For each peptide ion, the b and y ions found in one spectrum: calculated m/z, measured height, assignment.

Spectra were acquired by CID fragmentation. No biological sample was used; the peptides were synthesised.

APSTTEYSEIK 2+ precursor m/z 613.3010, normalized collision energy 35
256.129 3 b_3
260.197 13 y_2
357.177 3 b_4
389.239 2 y_3
435.216 2 y_7++
458.225 3 b_5
476.271 10 y_4
485.740 2 y_8++
529.256 4 y_9++
577.782 100 y_10++
587.267 14 b_6
639.335 18 y_5
750.330 5 b_7
768.377 20 y_6
837.362 3 b_8
869.425 30 y_7
966.405 15 b_9
970.473 17 y_8
1057.505 43 y_9
1079.489 9 b_10

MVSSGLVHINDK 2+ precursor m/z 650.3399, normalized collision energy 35
231.116 9 b_2
262.140 3 y_2
318.148 5 b_3
363.201 1 y_6++
376.183 16 y_3
448.253 3 y_8++
462.202 1 b_5
489.267 21 y_4
491.769 7 y_9++
535.285 100 y_10++
575.286 11 b_6
577.287 1 b_11++
584.820 18 y_11++
626.326 62 y_5
674.354 10 b_7
725.394 39 y_6
811.413 18 b_8
838.478 13 y_7
895.500 23 y_8
924.497 24 b_9
982.532 19 y_9
1038.540 6 b_10
1069.564 74 y_10
1153.567 11 b_11
1168.632 4 y_11

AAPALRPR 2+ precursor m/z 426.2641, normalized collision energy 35
175.119 2 y_1
272.172 5 y_2
311.171 1 b_4
355.227 100 y_6++
390.746 8 y_7++
541.357 2 y_4
580.357 3 b_6
612.394 2 y_5
709.447 4 y_6

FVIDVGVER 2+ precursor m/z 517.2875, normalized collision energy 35
247.144 35 b_2
304.162 3 y_2
360.228 6 b_3
394.219 5 y_7++
403.230 4 y_3
460.251 30 y_4
475.255 8 b_4
559.320 10 y_5
574.324 14 b_5
631.345 3 b_6
674.347 27 y_6
730.413 2 b_7
787.431 100 y_7
859.456 1 b_8
886.499 1 y_8

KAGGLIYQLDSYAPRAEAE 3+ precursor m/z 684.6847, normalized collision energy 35
219.098 5 y_2
314.182 1 b_4
336.669 15 y_6++
348.140 2 y_3
352.211 1 b_7++
372.188 7 y_7++
416.240 2 b_8++
419.177 3 y_4
427.266 5 b_5
453.719 5 y_8++
472.782 6 b_9++
497.235 7 y_9++
530.295 14 b_10++
540.350 16 b_6
554.749 16 y_10++
573.811 27 b_11++
575.278 8 y_5
611.291 34 y_11++
655.343 27 b_12++
672.331 100 y_6
675.320 38 y_12++
690.862 9 b_13++
703.414 10 b_7
739.388 5 b_14++
743.368 49 y_7
756.852 5 y_13++
813.394 2 y_14++
817.438 9 b_15++
831.472 11 b_8
852.957 7 b_16++
869.936 2 y_15++
898.447 7 y_16++
906.432 18 y_8
917.478 56 b_17++
926.957 3 y_17++
944.556 22 b_9
952.997 70 b_18++
962.476 16 y_18++
993.464 9 y_9
1059.583 9 b_10
1108.491 9 y_10
1146.615 1 b_11
1221.575 7 y_11
1309.679 3 b_12
1380.716 3 b_13

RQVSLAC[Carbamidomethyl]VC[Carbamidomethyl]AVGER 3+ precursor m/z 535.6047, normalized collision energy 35
175.119 8 y_1
266.148 1 y_5++
292.679 2 b_5++
304.162 19 y_2
328.198 17 b_6++
346.163 28 y_6++
361.183 100 y_3
384.235 6 b_3
395.697 23 y_7++
408.213 33 b_7++
457.747 52 b_8++
460.251 48 y_4
471.267 7 b_4
475.713 27 y_8++
511.231 13 y_9++
531.289 30 y_5
567.773 2 y_10++
573.281 69 b_10++
584.352 13 b_5
611.289 3 y_11++
622.816 94 b_11++
651.326 27 b_12++
655.389 22 b_6
691.319 90 y_6
715.848 23 b_13++
724.853 8 y_13++
790.388 24 y_7
815.419 20 b_7
914.488 15 b_8
950.418 7 y_8

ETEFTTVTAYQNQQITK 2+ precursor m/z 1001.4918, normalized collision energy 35
360.140 2 b_3
361.245 3 y_3
489.303 8 y_4
507.209 3 b_4
511.767 5 y_8++
597.809 4 y_10++
608.256 4 b_5
617.362 4 y_5
647.344 1 y_11++
709.304 9 b_6
731.405 21 y_6
808.372 9 b_7
821.925 8 y_14++
859.463 30 y_7
886.447 8 y_15++
909.420 5 b_8
936.971 5 y_16++
980.457 12 b_9
1022.527 59 y_8
1093.564 31 y_9
1143.520 11 b_10
1194.611 100 y_10
1271.579 8 b_11
1293.680 15 y_11
1385.622 5 b_12
1394.727 11 y_12
1495.775 11 y_13
1513.681 5 b_13
1641.739 5 b_14
1642.844 3 y_14
1754.823 10 b_15
1855.871 5 b_16

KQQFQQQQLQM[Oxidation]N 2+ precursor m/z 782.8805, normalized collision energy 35
257.161 3 b_2
280.096 20 y_2
385.219 7 b_3
408.155 26 y_3
521.239 25 y_4
522.765 6 b_8++
532.288 20 b_4
579.307 4 b_9++
643.336 29 b_10++
649.297 22 y_5
660.346 31 b_5
716.854 59 b_11++
788.405 26 b_6
905.415 30 y_7
916.464 49 b_7
1033.473 20 y_8
1044.522 59 b_8
1157.606 100 b_9
1180.542 15 y_9
1285.665 66 b_10
1308.600 9 y_10

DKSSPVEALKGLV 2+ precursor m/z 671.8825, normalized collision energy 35
231.170 2 y_2
244.129 12 b_2
288.192 2 y_3
331.161 13 b_3
365.229 2 y_7++
407.701 1 b_8++
416.287 29 y_4
418.193 21 b_4
463.289 3 y_9++
464.243 1 b_9++
506.806 1 y_10++
515.246 1 b_5
528.290 2 b_10++
529.371 17 y_5
556.801 24 b_11++
600.408 23 y_6
613.343 100 b_12++
614.314 60 b_6
729.451 18 y_7
743.357 20 b_7
814.394 20 b_8
828.519 6 y_8
925.572 78 y_9
927.478 48 b_9
1012.604 31 y_10
1055.573 28 b_10
1099.636 53 y_11
1112.595 6 b_11

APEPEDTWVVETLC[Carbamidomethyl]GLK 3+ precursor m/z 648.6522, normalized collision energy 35
260.197 2 y_2
298.140 4 b_3
317.218 15 y_3
346.194 9 y_6++
395.193 7 b_4
410.715 5 y_7++
460.250 53 y_8++
477.249 41 y_4
509.784 7 y_9++
524.235 5 b_5
590.333 30 y_5
602.823 3 y_10++
639.262 100 b_6
691.381 65 y_6
710.861 4 y_12++
740.310 5 b_7
775.382 5 y_13++
820.423 66 y_7
823.908 12 y_14++
888.430 7 y_15++
919.492 32 y_8
926.389 23 b_8
936.956 1 y_16++
1018.560 4 y_9
1025.457 25 b_9
1124.526 7 b_10

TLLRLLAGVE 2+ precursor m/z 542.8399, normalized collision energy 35
215.139 5 b_2
247.129 4 y_2
304.150 19 y_3
328.223 2 b_3
355.750 1 b_6++
375.187 32 y_4
391.268 2 b_7++
419.779 3 b_8++
469.313 100 b_9++
484.324 7 b_4
488.271 5 y_5
492.316 20 y_9++
597.408 4 b_5
601.356 3 y_6
710.492 55 b_6
757.457 5 y_7
781.529 60 b_7
838.551 13 b_8
870.541 19 y_8
937.619 57 b_9